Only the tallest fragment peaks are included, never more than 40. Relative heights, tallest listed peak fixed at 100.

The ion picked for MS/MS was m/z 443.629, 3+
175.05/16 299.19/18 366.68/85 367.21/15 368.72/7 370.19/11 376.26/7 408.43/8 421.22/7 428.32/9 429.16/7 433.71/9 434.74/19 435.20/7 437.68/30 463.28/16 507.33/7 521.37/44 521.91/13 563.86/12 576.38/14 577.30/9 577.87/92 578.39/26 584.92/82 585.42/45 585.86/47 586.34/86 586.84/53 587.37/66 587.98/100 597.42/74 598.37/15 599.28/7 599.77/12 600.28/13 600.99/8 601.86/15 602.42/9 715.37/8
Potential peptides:
#1 (tmtpro)-ASLRPLVLR 0.99
Modified residues: a TMTpro tag on the N-terminus
Monoisotopic mass: 1327.8624 Da
Matched intensity: 40%
Cleavages seen: 6 of 8
Taxon: Streptomyces formicae
Stretches of unproven order: P5-V7
What each peak is:
- 175.05: y1+
- 597.42: y5+
- 299.19: y5++
- 433.71: y7++
- 376.26: b1+
- 463.28: b2+
- 576.38: b3+
- 366.68: b4++
- 521.37: b7++
- 577.87: b8++
- 370.19: y3-NH3+
- 715.37: b4-NH3+
- 435.20: a2+
- 437.68: precursor-H2O+++
- 598.37: y5+ 13C

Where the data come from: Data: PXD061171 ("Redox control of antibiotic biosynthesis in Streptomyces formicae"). Organism of origin: Streptomyces formicae. Protein cleavage by trypsin. Which instrument and fragmentation? Orbitrap Eclipse and CID. Fragment m/z values are accurate only to about 0.5.